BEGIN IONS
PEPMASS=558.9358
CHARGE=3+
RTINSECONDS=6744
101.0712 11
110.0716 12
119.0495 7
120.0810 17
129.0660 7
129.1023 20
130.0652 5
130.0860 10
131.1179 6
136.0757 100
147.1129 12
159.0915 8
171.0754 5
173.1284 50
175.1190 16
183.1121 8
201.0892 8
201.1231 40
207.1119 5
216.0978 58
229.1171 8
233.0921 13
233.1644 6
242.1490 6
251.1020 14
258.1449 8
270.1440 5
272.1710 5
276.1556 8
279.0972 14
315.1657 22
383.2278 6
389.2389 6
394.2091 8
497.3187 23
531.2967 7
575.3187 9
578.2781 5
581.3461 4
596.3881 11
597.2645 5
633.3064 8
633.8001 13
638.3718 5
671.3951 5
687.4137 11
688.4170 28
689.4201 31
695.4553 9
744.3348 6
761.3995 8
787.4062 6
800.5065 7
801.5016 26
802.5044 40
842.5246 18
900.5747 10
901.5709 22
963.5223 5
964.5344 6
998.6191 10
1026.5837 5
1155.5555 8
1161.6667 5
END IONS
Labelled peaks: immonium Q 101.07, immonium H 110.07, y1-H2O 129.10, y1-NH3 130.09, immonium Y 136.08, y1 147.11, immonium W 159.09, a2 251.10, y2-H2O 258.14, y2 276.16, b2 279.10, y3 389.24, y4 575.32, y9++ 578.28, y10-H2O++ 633.31, y10-NH3++ 633.80, y5 761.40, y9 1155.56
Proposed sequence: YDIQADAHWWLEK
Estimated confidence: 99%
Competing matches: -
Explained intensity: 31% | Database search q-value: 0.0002

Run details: The biological source of the sample is Mus musculus. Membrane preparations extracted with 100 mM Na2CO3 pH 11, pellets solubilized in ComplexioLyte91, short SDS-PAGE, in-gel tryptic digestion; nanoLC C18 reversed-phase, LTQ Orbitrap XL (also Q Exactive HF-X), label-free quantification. Conditions of this sample: genotype: wild type; material: kidney; extract: integral membrane fraction (carbonate-extracted); time: adult. The digest was prepared with trypsin.